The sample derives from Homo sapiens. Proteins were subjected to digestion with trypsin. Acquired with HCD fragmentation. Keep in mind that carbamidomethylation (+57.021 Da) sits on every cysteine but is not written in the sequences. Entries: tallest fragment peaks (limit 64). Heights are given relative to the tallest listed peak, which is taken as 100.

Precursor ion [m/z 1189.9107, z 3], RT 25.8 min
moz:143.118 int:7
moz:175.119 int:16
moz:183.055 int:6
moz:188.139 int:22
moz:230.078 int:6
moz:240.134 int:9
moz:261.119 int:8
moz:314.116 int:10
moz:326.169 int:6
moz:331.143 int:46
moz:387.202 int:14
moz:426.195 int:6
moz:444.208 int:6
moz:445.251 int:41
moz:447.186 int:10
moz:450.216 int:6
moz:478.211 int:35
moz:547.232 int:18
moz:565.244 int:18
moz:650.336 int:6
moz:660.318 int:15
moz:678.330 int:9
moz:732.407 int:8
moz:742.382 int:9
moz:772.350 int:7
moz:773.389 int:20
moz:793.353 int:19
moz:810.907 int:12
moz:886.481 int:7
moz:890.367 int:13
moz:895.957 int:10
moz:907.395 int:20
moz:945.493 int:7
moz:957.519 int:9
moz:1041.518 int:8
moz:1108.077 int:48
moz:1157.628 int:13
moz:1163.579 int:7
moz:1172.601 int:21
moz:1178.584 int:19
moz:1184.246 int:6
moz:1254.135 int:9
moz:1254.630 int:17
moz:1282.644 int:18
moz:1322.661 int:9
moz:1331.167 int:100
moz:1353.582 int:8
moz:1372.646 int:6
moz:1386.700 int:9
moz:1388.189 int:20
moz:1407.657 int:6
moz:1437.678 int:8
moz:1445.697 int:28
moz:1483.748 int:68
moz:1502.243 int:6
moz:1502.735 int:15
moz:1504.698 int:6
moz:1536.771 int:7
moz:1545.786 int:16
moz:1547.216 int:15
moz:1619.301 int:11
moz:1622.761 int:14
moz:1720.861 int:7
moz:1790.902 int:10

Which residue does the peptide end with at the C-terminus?
R = arginine.

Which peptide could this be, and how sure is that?
(+42.01)-KCFSIDNPGYEPEVVAVHPGGDTVAIGGVDGNVR (90%); K(+42.01)CFSIDNPGYEPEVVAVHPGGDTVAIGGVDGNVR (5%)
Localization is not certain.

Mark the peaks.
143.118  a1
175.119  y1
230.078  int DN
314.116  b2-NH3
326.169  int PEV
331.143  b2
387.202  y8 2+
445.251  y4
447.186  int PGYE
450.216  a3
478.211  b3
547.232  b4-H2O
565.244  b4
650.336  a5
660.318  b5-H2O
678.330  b5
742.382  y16 2+
773.389  y8
793.353  b6
810.907  y17 2+
886.481  y9
890.367  b7-NH3
895.957  y19 2+
907.395  b7
945.493  y20 2+
957.519  y10
1108.077  y23 2+
1157.628  y12
1163.579  y24-H2O 2+
1172.601  y24 2+
1184.246  parent-NH3 3+
1254.135  y25 2+
1254.630  y13-H2O
1282.644  y26 2+
1322.661  y27-NH3 2+
1331.167  y27 2+
1353.582  b11
1386.700  y15
1388.189  y28 2+
1445.697  y29 2+
1483.748  y16
1502.243  y30 2+
1502.735  y30 2+ iso1
1536.771  y31-H2O 2+
1619.301  y32 2+
1790.902  y19

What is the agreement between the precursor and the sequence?
Computed m/z 1189.9106, giving +0.1 ppm error.

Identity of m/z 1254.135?
The ion y25 2+ accounts for m/z 1254.135: the last 25 residues (YEPEVVAVHPGGDTVAIGGVDGNVR), charge 2+.

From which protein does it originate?
WD repeat-containing protein 1 (WDR1, O75083), residues 437 to 470.

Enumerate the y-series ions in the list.
y1, y4, y8, y9, y10, y12, y15, y16, y17, y19, y20, y23, y24, y25, y26, y27, y28, y29, y30 and y32.